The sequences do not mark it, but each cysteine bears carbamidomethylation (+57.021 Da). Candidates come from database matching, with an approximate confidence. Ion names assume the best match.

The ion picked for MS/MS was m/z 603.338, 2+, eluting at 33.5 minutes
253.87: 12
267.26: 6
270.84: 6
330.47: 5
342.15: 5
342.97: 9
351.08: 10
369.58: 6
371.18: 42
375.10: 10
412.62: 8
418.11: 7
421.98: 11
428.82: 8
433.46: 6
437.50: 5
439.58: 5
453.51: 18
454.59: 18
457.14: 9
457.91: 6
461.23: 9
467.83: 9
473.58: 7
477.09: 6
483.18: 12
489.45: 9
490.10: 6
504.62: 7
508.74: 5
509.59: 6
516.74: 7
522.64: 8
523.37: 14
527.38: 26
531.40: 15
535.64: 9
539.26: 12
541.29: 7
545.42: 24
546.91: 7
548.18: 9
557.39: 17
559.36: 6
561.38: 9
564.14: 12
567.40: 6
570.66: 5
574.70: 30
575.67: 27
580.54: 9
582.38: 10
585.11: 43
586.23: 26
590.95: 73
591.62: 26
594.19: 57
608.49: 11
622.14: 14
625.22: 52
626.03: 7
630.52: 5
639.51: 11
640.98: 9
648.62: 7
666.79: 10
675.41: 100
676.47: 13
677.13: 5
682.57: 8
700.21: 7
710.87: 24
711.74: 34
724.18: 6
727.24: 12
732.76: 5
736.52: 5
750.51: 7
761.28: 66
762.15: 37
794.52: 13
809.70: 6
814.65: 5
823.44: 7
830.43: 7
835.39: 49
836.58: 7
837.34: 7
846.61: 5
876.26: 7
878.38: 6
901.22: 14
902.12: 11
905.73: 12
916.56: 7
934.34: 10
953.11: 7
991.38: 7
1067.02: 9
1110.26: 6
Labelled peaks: 639.51 y(5), 835.39 y(7), 934.34 y(8), 467.83 y(8)++, 371.18 b(4), 567.40 b(6), 594.19 precursor-H2O++, 836.58 y(7) 13C
Match: ATVVPVYFPGR
P(correct): 0.85
Modifications: none; Theoretical neutral mass: 1204.6604 Da; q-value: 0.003; Taxon: Akkermansia muciniphila

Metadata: Sampled organism(s): Akkermansia muciniphila ATCC BAA-835. Experimental condition: strain: Muc T (ATCC BAA-835); material: cells; genotype: wild type; medium: basal medium with 0.5% purified mucin; time: 15 h. Proteins were cut into peptides with trypsin. Spectra were recorded on LTQ Orbitrap using CID fragmentation. The fragment scans are low resolution (about ±0.5 m/z).